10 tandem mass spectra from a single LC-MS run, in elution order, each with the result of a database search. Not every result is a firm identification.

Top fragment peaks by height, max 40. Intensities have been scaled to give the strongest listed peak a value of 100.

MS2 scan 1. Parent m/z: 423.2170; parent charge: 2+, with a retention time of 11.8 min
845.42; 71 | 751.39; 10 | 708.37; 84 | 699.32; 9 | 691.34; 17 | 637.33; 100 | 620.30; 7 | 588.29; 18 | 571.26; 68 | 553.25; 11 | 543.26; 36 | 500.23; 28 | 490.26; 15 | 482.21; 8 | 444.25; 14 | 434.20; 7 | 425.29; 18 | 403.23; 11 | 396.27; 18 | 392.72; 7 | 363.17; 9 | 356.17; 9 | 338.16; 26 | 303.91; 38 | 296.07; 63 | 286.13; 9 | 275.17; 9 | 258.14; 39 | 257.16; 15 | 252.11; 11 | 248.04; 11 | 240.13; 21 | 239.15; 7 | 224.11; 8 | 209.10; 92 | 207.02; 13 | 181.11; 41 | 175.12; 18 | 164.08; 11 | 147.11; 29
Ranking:
1. HAFSGAQK, probability 0.99
Peaks accounted for: 147.11 y_1, 181.11 a_2, 209.10 b_2, 257.16 y_2-H2O, 258.14 y_2-NH3, 275.17 y_2, 286.13 b_6^2, 338.16 b_3-H2O, 356.17 b_3, 363.17 int. AFSG, 403.23 y_4, 482.21 b_5-H2O, 490.26 y_5, 500.23 b_5, 543.26 a_6, 553.25 b_6-H2O, 571.26 b_6, 620.30 y_6-NH3, 637.33 y_6, 691.34 y_7-NH3, 699.32 b_7, 708.37 y_7, 845.42 precursor

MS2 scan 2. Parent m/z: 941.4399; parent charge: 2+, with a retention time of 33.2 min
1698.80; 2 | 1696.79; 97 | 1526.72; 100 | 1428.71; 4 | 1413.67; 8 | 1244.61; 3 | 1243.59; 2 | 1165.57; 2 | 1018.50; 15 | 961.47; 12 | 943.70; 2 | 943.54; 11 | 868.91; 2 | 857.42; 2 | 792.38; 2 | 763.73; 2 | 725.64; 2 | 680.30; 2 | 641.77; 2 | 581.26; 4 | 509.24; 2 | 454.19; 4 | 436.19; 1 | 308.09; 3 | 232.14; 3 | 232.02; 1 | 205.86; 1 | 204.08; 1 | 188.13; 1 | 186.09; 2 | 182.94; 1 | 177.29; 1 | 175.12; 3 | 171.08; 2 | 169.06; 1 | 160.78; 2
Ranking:
1. GQP[Oxidation]GP[Oxidation]P[Oxidation]GPQGPP[Oxidation]GIGYEGR, probability 0.70
Peaks accounted for: 169.06 b_2-NH3, 171.08 int. P[Oxidation]G, 175.12 y_1, 186.09 b_2, 232.14 y_2, 454.19 int. P[Oxidation]GP[Oxidation]P[Oxidation]G, 509.24 int. P[Oxidation]P[Oxidation]GPQ, 581.26 y_5, 792.38 y_16^2, 961.47 y_9, 1018.50 y_10, 1243.59 y_12, 1413.67 y_14, 1526.72 y_15, 1696.79 y_17

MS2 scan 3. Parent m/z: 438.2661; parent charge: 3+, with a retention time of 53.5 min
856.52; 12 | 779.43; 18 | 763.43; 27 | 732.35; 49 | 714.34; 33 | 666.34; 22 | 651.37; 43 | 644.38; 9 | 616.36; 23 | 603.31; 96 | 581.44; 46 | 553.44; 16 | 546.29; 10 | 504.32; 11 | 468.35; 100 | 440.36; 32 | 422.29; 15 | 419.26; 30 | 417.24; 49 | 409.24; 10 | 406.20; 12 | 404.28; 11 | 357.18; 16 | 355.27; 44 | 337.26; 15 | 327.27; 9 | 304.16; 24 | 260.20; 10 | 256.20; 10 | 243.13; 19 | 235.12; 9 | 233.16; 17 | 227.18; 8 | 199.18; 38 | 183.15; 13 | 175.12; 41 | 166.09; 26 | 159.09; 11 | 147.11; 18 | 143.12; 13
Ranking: no peptide assigned

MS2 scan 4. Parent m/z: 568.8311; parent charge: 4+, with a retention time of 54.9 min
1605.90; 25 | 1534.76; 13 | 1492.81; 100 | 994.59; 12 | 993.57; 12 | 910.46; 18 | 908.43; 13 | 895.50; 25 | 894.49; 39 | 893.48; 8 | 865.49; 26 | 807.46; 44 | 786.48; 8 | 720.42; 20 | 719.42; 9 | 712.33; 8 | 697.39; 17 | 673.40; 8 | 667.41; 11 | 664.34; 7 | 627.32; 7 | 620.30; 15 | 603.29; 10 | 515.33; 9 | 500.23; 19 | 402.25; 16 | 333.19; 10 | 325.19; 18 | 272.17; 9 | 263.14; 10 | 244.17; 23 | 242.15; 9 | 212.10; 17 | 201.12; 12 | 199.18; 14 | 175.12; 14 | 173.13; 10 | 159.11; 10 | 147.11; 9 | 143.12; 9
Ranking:
1. VSPR[Dimethyl]AASPAKPSSLDLVPNLPK, probability 0.35
Peaks accounted for: 147.11 y_1, 159.11 a_2, 173.13 int. SL-CO, 201.12 int. SL, 212.10 int. PN, 244.17 y_2, 325.19 int. PNL, 500.23 int. PSSLD, 667.41 y_6, 697.39 b_7, 865.49 b_9, 894.49 y_18-NH3^2, 993.57 b_10, 1492.81 b_15, 1605.90 b_16

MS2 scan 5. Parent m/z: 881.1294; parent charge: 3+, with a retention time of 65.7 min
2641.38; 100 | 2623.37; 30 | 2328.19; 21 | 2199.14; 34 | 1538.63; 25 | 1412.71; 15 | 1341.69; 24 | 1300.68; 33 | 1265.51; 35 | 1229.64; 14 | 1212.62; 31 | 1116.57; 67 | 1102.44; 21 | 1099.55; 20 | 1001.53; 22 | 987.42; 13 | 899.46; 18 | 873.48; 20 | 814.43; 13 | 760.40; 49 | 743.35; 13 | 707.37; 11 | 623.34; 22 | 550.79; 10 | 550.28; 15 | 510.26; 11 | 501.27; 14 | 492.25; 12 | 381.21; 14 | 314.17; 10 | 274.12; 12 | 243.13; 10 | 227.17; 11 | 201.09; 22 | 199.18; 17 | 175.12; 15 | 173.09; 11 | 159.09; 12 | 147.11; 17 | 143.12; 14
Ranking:
1. EALEKTEK[Acetyl]QLEAIDQLHLEYAK, probability 0.80
2. EALEK[Acetyl]TEKQLEAIDQLHLEYAK, probability 0.10
The peaks do not settle the modification site.
Peaks accounted for for the leading candidate: 143.12 imm K(ac), 147.11 y_1, 173.09 a_2, 201.09 b_2, 243.13 int. LE, 314.17 b_3, 381.21 y_3, 492.25 y_4-H2O, 501.27 y_8^2, 510.26 y_4, 550.28 b_9^2, 623.34 y_5, 760.40 y_6, 814.43 y_20^3, 873.48 y_7, 1001.53 y_8, 1099.55 b_9, 1116.57 y_9, 1212.62 b_20^2, 1229.64 y_10, 1300.68 y_11, 1341.69 b_11, 1412.71 b_12, 2199.14 y_18, 2328.19 y_19, 2641.38 precursor

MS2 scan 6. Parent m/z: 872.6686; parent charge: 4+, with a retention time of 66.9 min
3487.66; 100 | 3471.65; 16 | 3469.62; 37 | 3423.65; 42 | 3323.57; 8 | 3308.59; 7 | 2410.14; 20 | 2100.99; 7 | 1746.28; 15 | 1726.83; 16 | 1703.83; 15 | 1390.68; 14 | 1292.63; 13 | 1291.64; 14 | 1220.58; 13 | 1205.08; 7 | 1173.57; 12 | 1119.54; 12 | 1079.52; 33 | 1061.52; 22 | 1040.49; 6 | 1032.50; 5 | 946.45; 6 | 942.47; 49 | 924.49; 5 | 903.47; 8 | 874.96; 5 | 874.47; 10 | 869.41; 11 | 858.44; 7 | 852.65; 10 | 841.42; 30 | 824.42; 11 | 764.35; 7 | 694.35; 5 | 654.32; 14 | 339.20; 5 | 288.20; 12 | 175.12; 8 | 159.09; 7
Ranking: unassigned

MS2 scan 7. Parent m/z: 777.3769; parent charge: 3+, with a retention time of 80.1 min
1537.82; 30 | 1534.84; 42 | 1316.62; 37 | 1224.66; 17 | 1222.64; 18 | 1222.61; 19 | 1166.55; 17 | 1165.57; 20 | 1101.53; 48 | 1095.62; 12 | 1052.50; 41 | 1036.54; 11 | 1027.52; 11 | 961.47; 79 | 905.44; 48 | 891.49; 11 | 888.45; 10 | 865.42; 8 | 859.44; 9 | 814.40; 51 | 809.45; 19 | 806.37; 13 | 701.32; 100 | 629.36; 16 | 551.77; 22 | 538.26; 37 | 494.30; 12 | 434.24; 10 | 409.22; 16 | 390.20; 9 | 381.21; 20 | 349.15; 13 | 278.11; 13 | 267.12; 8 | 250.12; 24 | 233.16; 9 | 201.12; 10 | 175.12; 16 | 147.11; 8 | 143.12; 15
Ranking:
1. NYAEAK[Methyl]DVFLGM[Oxidation]FLYEYAR, probability 0.65
2. NYAE[Methyl]AKDVFLGM[Oxidation]FLYEYAR, probability 0.15
3. NYAEAKD[Methyl]VFLGM[Oxidation]FLYEYAR, probability 0.10
The peaks do not settle the modification site.
Peaks accounted for for the leading candidate: 175.12 y_1, 250.12 a_2, 278.11 b_2, 349.15 b_3, 409.22 y_3, 538.26 y_4, 701.32 y_5, 806.37 b_7, 814.40 y_6, 905.44 b_8, 961.47 y_7, 1052.50 b_9, 1101.53 y_9-CH4SO, 1222.61 b_11

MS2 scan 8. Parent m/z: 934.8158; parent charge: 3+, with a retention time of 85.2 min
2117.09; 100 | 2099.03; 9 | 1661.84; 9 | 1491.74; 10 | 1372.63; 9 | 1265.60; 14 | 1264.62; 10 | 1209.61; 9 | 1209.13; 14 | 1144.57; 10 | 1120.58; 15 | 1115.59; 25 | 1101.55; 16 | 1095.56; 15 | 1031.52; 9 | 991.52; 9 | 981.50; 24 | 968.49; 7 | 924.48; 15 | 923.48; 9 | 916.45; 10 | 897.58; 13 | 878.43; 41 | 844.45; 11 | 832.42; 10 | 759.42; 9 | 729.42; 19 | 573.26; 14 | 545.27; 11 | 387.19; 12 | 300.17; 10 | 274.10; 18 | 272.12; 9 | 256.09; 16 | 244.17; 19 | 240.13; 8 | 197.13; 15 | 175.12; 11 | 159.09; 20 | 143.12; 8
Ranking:
1. GSELWLGVDALGLNIYEQN[Deamidated]DRLTPK, probability 0.98
Peaks accounted for: 159.09 imm W, 244.17 y_2, 256.09 b_3-H2O, 272.12 int. GVD, 274.10 b_3, 300.17 int. LW, 387.19 b_4, 545.27 a_5, 573.26 b_5, 729.42 y_6, 844.45 y_7, 923.48 y_16^2, 1101.55 y_9, 1115.59 y_20^2, 1264.62 y_10, 1491.74 y_12, 1661.84 y_14, 2099.03 y_19-H2O, 2117.09 y_19

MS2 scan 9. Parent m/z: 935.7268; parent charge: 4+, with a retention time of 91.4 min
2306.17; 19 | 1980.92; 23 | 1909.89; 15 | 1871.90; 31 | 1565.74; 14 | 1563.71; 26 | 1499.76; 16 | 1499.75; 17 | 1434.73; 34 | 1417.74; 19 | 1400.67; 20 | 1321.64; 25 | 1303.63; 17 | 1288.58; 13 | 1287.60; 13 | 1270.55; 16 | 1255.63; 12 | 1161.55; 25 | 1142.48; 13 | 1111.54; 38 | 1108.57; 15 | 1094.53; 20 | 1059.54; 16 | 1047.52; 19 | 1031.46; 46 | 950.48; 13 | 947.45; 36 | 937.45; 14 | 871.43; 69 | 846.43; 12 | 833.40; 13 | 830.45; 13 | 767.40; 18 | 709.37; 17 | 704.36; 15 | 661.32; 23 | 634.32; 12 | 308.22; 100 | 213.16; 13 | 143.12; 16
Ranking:
1. FK[Acetyl]DLGEENFKALVLIAFAQYLQQC[Carbamidomethyl]PFEDHVK, probability 0.20
2. FKDLGEENFK[Acetyl]ALVLIAFAQYLQQC[Carbamidomethyl]PFEDHVK, probability 0.15
The peaks do not settle the modification site.
Peaks accounted for for the leading candidate: 143.12 imm K(ac), 213.16 int. LV, 661.32 b_11^2, 767.40 b_13^2, 871.43 y_7, 1031.46 y_8, 1047.52 y_17^2, 1142.48 y_9-NH3, 1270.55 y_10-NH3, 1287.60 y_10, 1303.63 b_11-H2O, 1321.64 b_11, 1400.67 y_11, 1434.73 b_12, 1563.71 y_12, 1909.89 y_15, 1980.92 y_16, 2306.17 y_19

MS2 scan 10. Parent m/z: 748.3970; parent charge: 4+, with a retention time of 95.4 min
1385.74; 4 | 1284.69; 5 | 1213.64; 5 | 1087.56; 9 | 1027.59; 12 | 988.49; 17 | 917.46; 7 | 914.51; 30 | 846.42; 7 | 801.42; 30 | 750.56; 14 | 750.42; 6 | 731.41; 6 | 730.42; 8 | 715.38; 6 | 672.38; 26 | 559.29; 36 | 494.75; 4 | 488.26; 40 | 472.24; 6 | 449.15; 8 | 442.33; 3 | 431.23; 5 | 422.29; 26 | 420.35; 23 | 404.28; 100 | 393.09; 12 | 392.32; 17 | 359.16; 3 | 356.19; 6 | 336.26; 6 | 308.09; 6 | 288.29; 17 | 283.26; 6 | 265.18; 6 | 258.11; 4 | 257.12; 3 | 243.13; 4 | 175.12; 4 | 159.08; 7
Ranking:
1. VGAGAPVYMAAVLEYLTAE[Carbamidomethyl]ILELAGNAAR, probability 0.90
Peaks accounted for: 175.12 y_1, 243.13 int. LE, 257.12 int. NAA, 258.11 int. AE[Carbamidomethyl], 356.19 b_5, 359.16 int. TAE[Carbamidomethyl], 431.23 y_4, 472.24 int. LTAE[Carbamidomethyl], 488.26 y_5, 559.29 y_6, 672.38 y_7, 715.38 b_8, 801.42 y_8, 846.42 b_9, 914.51 y_9, 917.46 b_10, 988.49 b_11, 1027.59 y_10, 1087.56 b_12, 1213.64 y_11, 1284.69 y_12, 1385.74 y_13

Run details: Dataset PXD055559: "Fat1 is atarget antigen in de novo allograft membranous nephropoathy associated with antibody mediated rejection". Sample source (organism): Homo sapiens. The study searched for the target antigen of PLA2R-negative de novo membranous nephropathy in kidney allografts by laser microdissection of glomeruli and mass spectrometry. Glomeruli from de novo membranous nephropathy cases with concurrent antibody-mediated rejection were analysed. Experimental condition: material: kidney allograft glomeruli (laser-microdissected, FFPE). Proteins were proteolysed with trypsin. The instrument in this experiment was Q Exactive.